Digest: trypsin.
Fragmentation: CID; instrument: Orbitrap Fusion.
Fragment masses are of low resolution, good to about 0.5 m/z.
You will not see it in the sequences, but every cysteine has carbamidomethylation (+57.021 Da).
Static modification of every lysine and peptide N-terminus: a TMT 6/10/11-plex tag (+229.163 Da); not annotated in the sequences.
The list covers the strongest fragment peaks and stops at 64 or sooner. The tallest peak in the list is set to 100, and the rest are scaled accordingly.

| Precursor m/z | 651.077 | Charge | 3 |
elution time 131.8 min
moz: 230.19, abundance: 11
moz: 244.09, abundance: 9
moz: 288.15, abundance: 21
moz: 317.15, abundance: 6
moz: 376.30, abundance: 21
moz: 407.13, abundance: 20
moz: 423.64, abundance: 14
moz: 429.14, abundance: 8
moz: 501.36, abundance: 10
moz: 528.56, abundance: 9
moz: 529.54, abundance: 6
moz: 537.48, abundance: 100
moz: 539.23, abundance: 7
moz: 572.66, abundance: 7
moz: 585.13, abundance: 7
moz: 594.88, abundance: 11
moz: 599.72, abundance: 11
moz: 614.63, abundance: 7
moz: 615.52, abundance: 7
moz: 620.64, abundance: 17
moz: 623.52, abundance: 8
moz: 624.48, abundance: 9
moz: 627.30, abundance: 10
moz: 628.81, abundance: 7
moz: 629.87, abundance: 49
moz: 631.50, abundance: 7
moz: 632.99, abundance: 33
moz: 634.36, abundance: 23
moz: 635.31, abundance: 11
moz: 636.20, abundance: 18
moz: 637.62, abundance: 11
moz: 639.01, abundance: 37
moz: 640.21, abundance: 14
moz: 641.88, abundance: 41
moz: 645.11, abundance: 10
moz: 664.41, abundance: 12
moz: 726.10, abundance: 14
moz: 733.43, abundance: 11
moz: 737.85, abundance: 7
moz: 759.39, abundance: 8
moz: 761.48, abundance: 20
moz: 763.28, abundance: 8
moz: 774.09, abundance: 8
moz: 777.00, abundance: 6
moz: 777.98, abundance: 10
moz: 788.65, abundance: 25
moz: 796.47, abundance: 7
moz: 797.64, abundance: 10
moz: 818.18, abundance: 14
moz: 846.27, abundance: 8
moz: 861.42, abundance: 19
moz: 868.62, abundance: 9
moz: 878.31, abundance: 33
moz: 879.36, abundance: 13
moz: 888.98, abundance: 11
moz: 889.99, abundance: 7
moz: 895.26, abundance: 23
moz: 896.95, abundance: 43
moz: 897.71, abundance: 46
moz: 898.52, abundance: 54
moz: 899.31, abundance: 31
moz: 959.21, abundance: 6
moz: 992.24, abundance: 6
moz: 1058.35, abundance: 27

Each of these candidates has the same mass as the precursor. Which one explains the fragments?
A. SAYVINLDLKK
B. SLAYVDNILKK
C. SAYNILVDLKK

The answer is SLAYVDNILKK, option B. Number of matched b and y ions: 10 for A, 17 for B and 8 for C.

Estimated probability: 99%
What each peak is:
b1	317.15
y1	376.30
b3	501.36
y5 2+	537.48
y6 2+	594.88
b4	664.41
y8 2+	726.10
y2	733.43
y9 2+	761.48
b5	763.28
b10 2+	788.65
y10 2+	818.18
b6	878.31
b6 isotope	879.36